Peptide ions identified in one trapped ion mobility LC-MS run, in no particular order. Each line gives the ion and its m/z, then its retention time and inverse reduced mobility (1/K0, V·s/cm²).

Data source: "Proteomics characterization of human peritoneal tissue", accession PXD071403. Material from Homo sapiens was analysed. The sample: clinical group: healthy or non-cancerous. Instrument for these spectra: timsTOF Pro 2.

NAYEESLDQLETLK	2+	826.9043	43.8	1.030
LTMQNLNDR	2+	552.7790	21.9	0.886
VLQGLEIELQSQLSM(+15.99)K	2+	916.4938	67.1	1.106
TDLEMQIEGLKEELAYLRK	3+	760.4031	73.4	0.998
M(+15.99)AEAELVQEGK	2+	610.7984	15.0	0.903